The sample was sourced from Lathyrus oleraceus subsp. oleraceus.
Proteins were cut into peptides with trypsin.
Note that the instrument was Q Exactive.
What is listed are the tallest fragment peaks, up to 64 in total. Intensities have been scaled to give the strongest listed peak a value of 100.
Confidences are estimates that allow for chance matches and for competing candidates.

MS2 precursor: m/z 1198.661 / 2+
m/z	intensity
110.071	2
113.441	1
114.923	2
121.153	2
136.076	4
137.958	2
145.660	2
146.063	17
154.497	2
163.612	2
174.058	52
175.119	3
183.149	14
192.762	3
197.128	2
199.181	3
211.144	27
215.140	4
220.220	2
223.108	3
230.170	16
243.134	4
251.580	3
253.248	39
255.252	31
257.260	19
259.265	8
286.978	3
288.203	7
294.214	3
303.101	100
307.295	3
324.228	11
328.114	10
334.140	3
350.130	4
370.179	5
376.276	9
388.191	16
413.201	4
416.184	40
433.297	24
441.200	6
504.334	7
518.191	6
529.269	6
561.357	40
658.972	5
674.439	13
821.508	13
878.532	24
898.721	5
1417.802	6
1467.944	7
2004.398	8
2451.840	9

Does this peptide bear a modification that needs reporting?
The answer is yes: acetylation on the N-terminus and a TMT 6/10/11-plex tag on K20.

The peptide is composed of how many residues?
A total of 20 residues.

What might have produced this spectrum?
#1 (ac)-MEILPILSDSYTLGFIGAGK(tmt) (0.99)

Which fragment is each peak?
y1 376.276, y2 433.297, y3 504.334, y4 561.357, y5 674.439, y6 821.508, y7 878.532, b1 174.058, b2 303.101, b3 416.184, b4 529.269, a1 146.063, a3 388.191, LP-CO internal 183.149, TL-H2O internal 197.128, LP internal 211.144, TL internal 215.140, EI internal 243.134, ILP internal 324.228, imm(Y) 136.076, intact tag 230.170